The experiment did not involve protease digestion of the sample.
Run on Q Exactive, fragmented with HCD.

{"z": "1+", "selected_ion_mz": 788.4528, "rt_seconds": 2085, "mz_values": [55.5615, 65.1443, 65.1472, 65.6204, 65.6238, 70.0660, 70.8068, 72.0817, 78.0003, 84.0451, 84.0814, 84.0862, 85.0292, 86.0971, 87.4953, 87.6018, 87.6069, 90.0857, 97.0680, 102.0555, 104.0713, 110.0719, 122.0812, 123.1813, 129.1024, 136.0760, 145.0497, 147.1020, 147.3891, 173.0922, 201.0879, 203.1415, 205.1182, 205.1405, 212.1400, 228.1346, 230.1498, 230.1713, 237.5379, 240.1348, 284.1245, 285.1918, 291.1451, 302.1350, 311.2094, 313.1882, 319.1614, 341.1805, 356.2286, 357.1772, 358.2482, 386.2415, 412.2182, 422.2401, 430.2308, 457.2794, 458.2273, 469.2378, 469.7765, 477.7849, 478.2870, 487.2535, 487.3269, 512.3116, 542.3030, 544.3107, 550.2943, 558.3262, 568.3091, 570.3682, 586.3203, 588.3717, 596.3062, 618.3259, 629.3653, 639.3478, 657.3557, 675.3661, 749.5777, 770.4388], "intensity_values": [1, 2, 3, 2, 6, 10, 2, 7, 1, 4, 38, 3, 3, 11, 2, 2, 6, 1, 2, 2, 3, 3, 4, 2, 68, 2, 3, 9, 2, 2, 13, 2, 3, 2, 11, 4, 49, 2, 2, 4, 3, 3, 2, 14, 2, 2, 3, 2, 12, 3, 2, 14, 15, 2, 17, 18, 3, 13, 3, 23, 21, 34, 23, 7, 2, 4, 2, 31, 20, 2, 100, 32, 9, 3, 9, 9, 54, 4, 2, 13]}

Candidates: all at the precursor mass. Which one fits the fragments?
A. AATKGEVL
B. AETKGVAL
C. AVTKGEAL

The answer is B. Count the b and y ions that match: 1 for A, 9 for B and 4 for C.

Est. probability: 99%
Fragment annotation: 586.32 [b6] | 657.36 [b7] | 230.15 [TK internal] | 84.08 [immonium K-NH3] | 487.25 [b5] | 588.37 [y6] | 558.33 [a6] | 487.33 [y5] | 568.31 [b6-H2O] | 430.23 [b4] | 412.22 [b4-H2O] | 386.24 [TKGV internal] | 302.14 [b3] | 201.09 [b2] | 469.24 [b5-H2O] | 770.44 [precursor-H2O] | 356.23 [KGVA internal] | 212.14 [TK-H2O internal] | 86.10 [immonium L/I] | 639.35 [b7-H2O] | 629.37 [a7] | 72.08 [immonium V] | 84.05 [immonium E-H2O] | 228.13 [GVA internal] | 285.19 [KGV internal] | 173.09 [a2] | 570.37 [y6-H2O] | 102.06 [immonium E] | 203.14 [y2]